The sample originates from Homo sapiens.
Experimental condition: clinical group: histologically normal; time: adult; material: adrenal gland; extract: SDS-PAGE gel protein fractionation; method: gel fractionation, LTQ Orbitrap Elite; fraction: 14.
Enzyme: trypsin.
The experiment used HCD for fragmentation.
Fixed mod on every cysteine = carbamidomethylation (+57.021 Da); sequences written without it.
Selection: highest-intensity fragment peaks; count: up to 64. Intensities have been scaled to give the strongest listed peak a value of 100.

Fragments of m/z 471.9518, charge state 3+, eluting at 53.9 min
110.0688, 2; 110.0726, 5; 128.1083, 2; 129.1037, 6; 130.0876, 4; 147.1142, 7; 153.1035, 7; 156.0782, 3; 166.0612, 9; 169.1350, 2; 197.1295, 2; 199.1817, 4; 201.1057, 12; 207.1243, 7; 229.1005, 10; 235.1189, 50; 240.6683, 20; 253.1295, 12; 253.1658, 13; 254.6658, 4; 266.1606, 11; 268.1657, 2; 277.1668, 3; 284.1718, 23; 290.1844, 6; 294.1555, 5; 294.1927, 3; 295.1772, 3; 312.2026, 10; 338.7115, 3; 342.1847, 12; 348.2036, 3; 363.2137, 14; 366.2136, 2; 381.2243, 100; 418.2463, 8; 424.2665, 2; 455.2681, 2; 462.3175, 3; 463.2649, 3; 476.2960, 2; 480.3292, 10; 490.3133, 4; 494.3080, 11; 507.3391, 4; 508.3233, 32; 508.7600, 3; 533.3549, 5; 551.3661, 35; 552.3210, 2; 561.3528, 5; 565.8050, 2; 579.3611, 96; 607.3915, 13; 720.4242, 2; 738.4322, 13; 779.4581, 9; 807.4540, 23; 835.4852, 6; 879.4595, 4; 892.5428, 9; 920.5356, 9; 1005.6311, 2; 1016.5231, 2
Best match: (ac)-LRPVAPMLIPHK, firm
Modifications: acetylation on the N-terminus | Formula: C66H112N18O14S | Calculated mass: 1412.8326 Da | Matched intensity: 85% | Cleavages seen: 9 of 11 | Protein match: Steroid 17-alpha-hydroxylase/17,20 lyase (CYP17A1, P05093) | Position in protein: 363-374 | Taxon: Homo sapiens
Interpreted peaks:
immonium H	110.0726
a1	128.1083
y1-18	129.1037
y1-17	130.0876
y1	147.1142
internal PV-28	169.1350
internal PV	197.1295
internal PM-28	201.1057
internal PH-28	207.1243
internal PM	229.1005
internal PH	235.1189
b4^2	254.6658
y2-18	266.1606
internal PVA	268.1657
y2	284.1718
b5^2	290.1844
b2-18	294.1927
b2-17	295.1772
b2	312.2026
b6^2	338.7115
internal PML	342.1847
internal IPH	348.2036
y3-18	363.2137
y3	381.2243
y7^2	418.2463
internal RPVA	424.2665
internal PMLI	455.2681
y4-18	476.2960
a4	480.3292
b4-18	490.3133
y4	494.3080
b4	508.3233
a5	551.3661
internal PMLIP	552.3210
b5-18	561.3528
b5	579.3611
y5	607.3915
y6	738.4322
a7	779.4581
b7	807.4540
y7	835.4852
a8	892.5428
b8	920.5356